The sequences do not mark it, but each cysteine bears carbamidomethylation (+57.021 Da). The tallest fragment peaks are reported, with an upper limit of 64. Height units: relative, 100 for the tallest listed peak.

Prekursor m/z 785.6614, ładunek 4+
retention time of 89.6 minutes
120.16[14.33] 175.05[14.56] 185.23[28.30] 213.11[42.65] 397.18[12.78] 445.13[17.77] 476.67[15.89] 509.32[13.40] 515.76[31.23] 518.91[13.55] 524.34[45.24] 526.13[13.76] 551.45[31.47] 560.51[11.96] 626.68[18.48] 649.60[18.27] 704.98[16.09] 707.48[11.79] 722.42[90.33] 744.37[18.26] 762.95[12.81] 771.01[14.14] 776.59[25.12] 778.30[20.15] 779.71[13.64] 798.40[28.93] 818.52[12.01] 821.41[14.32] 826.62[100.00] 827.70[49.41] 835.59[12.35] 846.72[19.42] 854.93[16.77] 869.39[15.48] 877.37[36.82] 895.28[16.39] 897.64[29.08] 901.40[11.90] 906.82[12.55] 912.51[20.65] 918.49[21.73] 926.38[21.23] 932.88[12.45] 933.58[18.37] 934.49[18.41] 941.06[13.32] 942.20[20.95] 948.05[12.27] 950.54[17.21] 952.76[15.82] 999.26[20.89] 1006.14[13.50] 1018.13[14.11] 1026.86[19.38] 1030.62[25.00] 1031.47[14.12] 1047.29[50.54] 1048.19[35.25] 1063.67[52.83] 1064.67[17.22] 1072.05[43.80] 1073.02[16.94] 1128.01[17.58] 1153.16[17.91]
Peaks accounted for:
mz,ion
835.59,y7
524.34,y9(2+) +PD
942.20,y17(2+)
1063.67,b10
798.40,b15(2+)
869.39,b17(2+) +AA
1047.29,b20(2+) +ELN
1153.16,b22(2+) +PD
818.52,y7-NH3
722.42,y6 or b7
950.54,y8 or b9
120.16,immonium F
1064.67,b10+i
Peptide: ASLALEHDLLPPSLHAAELNPDIPFEAMK (0.90)
Theoretical neutral mass: 3138.6060 Da | Intensity explained: 26% | Bonds covered: 6 of 28 | Precursor neutral mass: 3138.616 Da

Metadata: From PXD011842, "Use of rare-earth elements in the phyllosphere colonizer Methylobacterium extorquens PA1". The sample derives from Methylorubrum extorquens PA1. Sample details: strain: PA1; material: bacterial cells. Proteins were cut into peptides with trypsin. MS/MS on Orbitrap Fusion, fragmentation by HCD. Expect fragment mass errors of up to 0.5 m/z.